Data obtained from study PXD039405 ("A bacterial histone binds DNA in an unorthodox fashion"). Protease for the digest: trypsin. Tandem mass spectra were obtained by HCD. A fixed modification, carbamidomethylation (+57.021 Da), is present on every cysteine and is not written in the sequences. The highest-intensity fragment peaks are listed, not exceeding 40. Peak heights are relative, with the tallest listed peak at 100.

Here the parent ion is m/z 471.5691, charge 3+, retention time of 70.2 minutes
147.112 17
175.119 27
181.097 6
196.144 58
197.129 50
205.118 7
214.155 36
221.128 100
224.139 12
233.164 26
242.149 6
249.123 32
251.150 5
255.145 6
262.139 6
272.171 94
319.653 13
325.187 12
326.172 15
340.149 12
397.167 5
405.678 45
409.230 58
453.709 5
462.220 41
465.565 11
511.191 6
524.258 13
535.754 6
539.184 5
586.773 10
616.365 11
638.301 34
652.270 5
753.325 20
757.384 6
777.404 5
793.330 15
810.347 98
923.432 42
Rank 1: QITFLGDNDHPR, 98%
Mods: none
Molecular formula: C61H93N19O20
Theoretical neutral mass: 1411.6844 Da
Precursor mass error: +0.7 ppm
Neutral mass: 1411.685 Da
Order taken from the database: Q1-I2
Interpreted peaks:
147.112 17 unknown
175.119 27 y1+
181.097 6 unknown
196.144 58 unknown
197.129 50 unknown
205.118 7 y3++
214.155 36 a2+
221.128 100 int. TF-CO
224.139 12 b2-H2O+
233.164 26 unknown
242.149 6 b2+
249.123 32 int. TF
251.150 5 unknown
255.145 6 y2-NH3+
262.139 6 unknown
272.171 94 y2+
319.653 13 y5++
325.187 12 b3-H2O+
326.172 15 b3-NH3+
340.149 12 unknown
397.167 5 y7-NH3++
405.678 45 y7++
409.230 58 y3+
453.709 5 y8-NH3++
462.220 41 y8++
465.565 11 precursor-H2O+++
511.191 6 unknown
524.258 13 y4+
535.754 6 y9++
539.184 5 unknown
586.773 10 unknown
616.365 11 unknown
638.301 34 y5+
652.270 5 unknown
753.325 20 y6+
757.384 6 b7-H2O+
777.404 5 unknown
793.330 15 unknown
810.347 98 y7+
923.432 42 y8+